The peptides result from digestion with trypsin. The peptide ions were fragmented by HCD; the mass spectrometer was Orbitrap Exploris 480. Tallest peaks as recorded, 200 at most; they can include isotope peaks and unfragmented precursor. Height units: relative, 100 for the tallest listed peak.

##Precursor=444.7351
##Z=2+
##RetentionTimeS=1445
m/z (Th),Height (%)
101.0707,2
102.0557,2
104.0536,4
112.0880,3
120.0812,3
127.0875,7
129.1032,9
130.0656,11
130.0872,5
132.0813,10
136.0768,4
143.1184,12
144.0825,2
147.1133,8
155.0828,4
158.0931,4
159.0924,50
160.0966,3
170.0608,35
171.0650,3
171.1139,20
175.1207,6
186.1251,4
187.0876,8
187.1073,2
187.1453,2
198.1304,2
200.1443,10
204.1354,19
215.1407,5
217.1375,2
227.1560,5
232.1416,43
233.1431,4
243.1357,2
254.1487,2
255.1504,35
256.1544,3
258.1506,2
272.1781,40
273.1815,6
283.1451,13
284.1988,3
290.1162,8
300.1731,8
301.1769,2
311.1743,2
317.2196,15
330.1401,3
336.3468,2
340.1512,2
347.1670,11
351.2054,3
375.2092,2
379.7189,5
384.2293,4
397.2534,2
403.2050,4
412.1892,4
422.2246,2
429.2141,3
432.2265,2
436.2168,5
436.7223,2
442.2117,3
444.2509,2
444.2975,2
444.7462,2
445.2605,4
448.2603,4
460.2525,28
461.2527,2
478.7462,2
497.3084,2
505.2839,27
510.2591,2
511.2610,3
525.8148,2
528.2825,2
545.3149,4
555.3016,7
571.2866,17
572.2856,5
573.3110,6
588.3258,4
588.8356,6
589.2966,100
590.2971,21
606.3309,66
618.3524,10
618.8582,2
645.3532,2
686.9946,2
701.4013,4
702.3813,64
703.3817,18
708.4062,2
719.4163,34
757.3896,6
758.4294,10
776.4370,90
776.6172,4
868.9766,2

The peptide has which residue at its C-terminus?
Arginine, written R.

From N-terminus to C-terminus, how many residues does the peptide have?
Number of residues: 7.

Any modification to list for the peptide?
No, none.

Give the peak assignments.
102.0557 immonium E | 112.0880 immonium R-NH3 | 158.0931 y1-NH3 | 159.0924 immonium W | 160.0966 immonium W iso1 | 175.1207 y1 | 232.1416 y2 | 233.1431 y2 iso1 | 272.1781 a2 | 273.1815 a2 iso1 | 300.1731 b2 | 301.1769 b2 iso1 | 330.1401 y3-NH3 | 347.1670 y3 | 429.2141 b3 | 436.2168 precursor-NH3 2+ | 436.7223 precursor-NH3 2+ iso1 | 460.2525 y4 | 461.2527 y4 iso1 | 571.2866 y5-H2O | 572.2856 y5-H2O iso1 | 589.2966 y5 | 590.2971 y5 iso1 | 702.3813 y6 | 703.3817 y6 iso1

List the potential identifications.
WLEIDGR
Confidence: secure

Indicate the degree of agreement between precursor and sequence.
The calculated value is m/z 444.7323, and the resulting error is +6.2 ppm.

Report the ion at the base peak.
m/z 589.2966 is assigned as y5, that is, the last 5 residues (EIDGR), charge 1+.

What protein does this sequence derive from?
DUF1440 domain-containing protein (DEACI_0773, A0A8S0W899), residues 35 to 41.

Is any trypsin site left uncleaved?
No missed sites.